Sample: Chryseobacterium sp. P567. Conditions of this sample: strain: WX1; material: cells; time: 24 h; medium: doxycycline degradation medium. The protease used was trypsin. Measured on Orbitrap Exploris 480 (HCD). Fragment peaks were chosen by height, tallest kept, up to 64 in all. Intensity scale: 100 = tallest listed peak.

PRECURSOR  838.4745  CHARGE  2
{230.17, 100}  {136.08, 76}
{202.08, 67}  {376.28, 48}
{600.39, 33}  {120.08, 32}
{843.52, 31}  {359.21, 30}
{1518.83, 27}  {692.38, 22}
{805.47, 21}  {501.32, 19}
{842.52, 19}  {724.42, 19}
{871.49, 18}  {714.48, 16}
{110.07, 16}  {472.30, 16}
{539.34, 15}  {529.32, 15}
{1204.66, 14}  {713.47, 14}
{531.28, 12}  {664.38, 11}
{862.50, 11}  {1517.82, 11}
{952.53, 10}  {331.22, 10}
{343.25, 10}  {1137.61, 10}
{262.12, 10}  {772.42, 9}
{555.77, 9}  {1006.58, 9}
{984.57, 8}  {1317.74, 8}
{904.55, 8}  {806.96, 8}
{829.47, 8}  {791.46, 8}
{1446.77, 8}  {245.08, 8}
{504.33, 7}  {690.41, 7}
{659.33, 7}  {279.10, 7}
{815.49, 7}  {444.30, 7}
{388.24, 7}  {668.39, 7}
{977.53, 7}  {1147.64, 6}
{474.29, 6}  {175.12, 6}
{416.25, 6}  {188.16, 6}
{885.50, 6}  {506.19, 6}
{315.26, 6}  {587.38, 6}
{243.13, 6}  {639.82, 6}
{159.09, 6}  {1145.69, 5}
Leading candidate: (tmt)-EIGYLFGQYK(tmt), 99%
Mods: a TMT 6/10/11-plex tag on the N-terminus and a TMT 6/10/11-plex tag on K10; Molecular formula: C75[13C]8H124N14[15N]2O20; Theoretical neutral mass: 1674.9387 Da; Error: -2.5 ppm; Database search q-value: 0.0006; Order taken from the database: G7-Q8
Fragment matches:
{230.17, 100}(whole tag)  {136.08, 76}(Y immonium)
{202.08, 67}(?)  {376.28, 48}(y1)
{600.39, 33}(?)  {120.08, 32}(F immonium)
{843.52, 31}(?)  {359.21, 30}(b1)
{1518.83, 27}(?)  {692.38, 22}(b4)
{805.47, 21}(b5)  {501.32, 19}(a3)
{842.52, 19}(?)  {724.42, 19}(y4)
{871.49, 18}(y5)  {714.48, 16}(?)
{110.07, 16}(?)  {472.30, 16}(b2)
{539.34, 15}(y2)  {529.32, 15}(b3)
{1204.66, 14}(y8)  {713.47, 14}(?)
{531.28, 12}(?)  {664.38, 11}(a4)
{862.50, 11}(?)  {1517.82, 11}(?)
{952.53, 10}(b6)  {331.22, 10}(a1)
{343.25, 10}(?)  {1137.61, 10}(b8)
{262.12, 10}(?)  {772.42, 9}(?)
{555.77, 9}(?)  {1006.58, 9}(?)
{984.57, 8}(y6)  {1317.74, 8}(y9)
{904.55, 8}(?)  {806.96, 8}(?)
{829.47, 8}(prec-H2O^2)  {791.46, 8}(?)
{1446.77, 8}(?)  {245.08, 8}(?)
{504.33, 7}(?)  {690.41, 7}(?)
{659.33, 7}(?)  {279.10, 7}(?)
{815.49, 7}(?)  {444.30, 7}(a2)
{388.24, 7}(?)  {668.39, 7}(?)
{977.53, 7}(?)  {1147.64, 6}(y7)
{474.29, 6}(?)  {175.12, 6}(?)
{416.25, 6}(?)  {188.16, 6}(?)
{885.50, 6}(?)  {506.19, 6}(?)
{315.26, 6}(?)  {587.38, 6}(?)
{243.13, 6}(?)  {639.82, 6}(?)
{159.09, 6}(?)  {1145.69, 5}(?)